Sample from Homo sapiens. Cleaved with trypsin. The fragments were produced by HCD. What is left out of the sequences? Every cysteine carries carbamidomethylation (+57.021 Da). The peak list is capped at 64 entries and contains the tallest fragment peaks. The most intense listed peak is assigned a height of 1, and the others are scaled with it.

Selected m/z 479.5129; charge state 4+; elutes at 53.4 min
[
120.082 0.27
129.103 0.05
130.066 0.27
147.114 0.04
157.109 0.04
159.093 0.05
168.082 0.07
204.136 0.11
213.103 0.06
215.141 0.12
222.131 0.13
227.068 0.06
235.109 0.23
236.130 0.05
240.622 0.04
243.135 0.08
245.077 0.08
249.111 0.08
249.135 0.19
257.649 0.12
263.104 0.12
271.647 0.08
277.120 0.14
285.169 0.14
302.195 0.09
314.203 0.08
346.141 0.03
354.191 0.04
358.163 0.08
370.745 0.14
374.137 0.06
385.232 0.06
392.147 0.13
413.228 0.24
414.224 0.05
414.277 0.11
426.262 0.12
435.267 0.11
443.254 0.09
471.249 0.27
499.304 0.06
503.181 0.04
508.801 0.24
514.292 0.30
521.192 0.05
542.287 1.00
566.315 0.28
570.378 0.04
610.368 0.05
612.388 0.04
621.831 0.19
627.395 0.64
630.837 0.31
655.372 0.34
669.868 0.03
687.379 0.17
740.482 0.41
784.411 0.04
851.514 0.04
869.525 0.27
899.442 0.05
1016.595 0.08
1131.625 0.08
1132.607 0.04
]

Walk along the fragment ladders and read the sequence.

Precursor m/z 479.5129 at 4+ works out to 1914.022 Da neutral mass.

y ions: C-terminus first, starting mass water plus a proton (19.018):
y1 147.114: +128.096 = K
y2 204.136: +57.022 = G
y4 414.277: +210.141 = possibly L/I + P
y5 570.378: +156.101 = R
y6 627.395: +57.017 = G
y7 740.482: +113.087 = L/I
y8 869.525: +129.043 = E
y9 1016.595: +147.070 = F
y10 1131.625: +115.030 = D
Gap from the last y ion to MH+: 783.40 = a gap, left open

b fragments, read from the N-terminus, starting with one proton (1.007):
b2 285.169: +284.162 = possibly Q + R
b3 471.249: +186.080 = W
b4 542.287: +71.038 = A
b5 655.372: +113.085 = L/I
b6 784.411: +129.039 = E
b7 899.442: +115.031 = D

Putting the steps together: [284.162]WALEDFELGR[210.141]GK. This is not a full sequence. L stands for leucine or isoleucine, which have the same mass.

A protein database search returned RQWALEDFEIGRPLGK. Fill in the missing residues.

RQ accounts for the 284.162 gap (calc. 284.160).
PL accounts for the 210.141 gap (calc. 210.137).
Peptide mass: 1914.011 Da (calculated).

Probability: 0.99
Peaks accounted for: y1 +K at 147.114 | y2 +G at 204.136 | y4 +PL at 414.277 | y5 +R at 570.378 | y6 +G at 627.395 | y6^2 at 314.203 | y7 +I at 740.482 | y7^2 at 370.745 | y8 +E at 869.525 | y8^2 at 435.267 | y9 +F at 1016.595 | y9^2 at 508.801 | y10 +D at 1131.625 | y10^2 at 566.315 | y11^2 +E at 630.837 | y12^2 +L at 687.379 | b2 +RQ at 285.169 | b3 +W at 471.249 | b3^2 at 236.130 | b4 +A at 542.287 | b4^2 at 271.647 | b5 +L at 655.372 | b6 +E at 784.411 | b7 +D at 899.442 | y1-H2O at 129.103 | y6-NH3 at 610.368 | y8-H2O at 851.514 | y8-H2O^2 at 426.262 | y11-H2O^2 at 621.831 | a3 at 443.254 | a4 at 514.292 | int LE-CO at 215.141 | int ED-H2O at 227.068 | int DF-CO at 235.109 | int LE at 243.135 | int ED at 245.077 | int DF at 263.104 | int FE at 277.120 | int LED at 358.163 | int EDF-H2O at 374.137 | int EDF at 392.147 | int EDFE at 521.192 | immonium F at 120.082 | immonium W at 159.093